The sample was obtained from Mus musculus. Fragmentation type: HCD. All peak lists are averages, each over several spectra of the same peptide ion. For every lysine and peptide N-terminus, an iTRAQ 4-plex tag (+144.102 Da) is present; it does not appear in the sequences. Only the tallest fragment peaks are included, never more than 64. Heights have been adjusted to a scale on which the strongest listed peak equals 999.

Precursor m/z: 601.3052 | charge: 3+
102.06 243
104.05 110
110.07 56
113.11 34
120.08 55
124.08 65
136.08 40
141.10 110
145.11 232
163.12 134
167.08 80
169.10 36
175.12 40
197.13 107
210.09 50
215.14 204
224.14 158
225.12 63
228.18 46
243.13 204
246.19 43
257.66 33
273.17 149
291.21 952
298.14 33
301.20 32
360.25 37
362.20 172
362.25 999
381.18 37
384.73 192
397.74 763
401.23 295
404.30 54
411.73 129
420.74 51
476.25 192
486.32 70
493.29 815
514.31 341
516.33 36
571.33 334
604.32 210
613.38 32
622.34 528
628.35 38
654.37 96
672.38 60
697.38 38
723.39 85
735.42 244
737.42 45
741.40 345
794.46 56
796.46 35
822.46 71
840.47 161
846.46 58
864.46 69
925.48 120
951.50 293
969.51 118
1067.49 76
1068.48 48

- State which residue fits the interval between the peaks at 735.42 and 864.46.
  The gap comes to 129.04. The residue that fits is glutamate (E), residue mass 129.04.

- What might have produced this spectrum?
  QQLGTS(+79.97)VELEMAK, 95%

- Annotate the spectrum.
  291.21 y1, 362.25 y2, 493.29 y3, 622.34 y4, 735.42 y5, 864.46 y6, 273.17 b1, 401.23 b2, 514.31 b3, 571.33 b4, 672.38 b5, 1067.49 b8, 604.32 y4-H2O, 846.46 y6-H2O, 654.37 b5-H2O, 741.40 b6-H3PO4, 840.47 b7-H3PO4, 969.51 b8-H3PO4, 486.32 a3, 215.14 internal EL-CO, 225.12 internal EL-H2O, 243.13 internal EL, 102.06 imm. E, 104.05 imm. M, 145.11 tag ion

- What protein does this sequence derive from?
  Tropomodulin-3 (Tmod3, Q9JHJ0), residues 295 to 307.

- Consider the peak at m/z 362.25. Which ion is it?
  It is y2 at m/z 362.25: the last 2 residues (AK), charge 1+.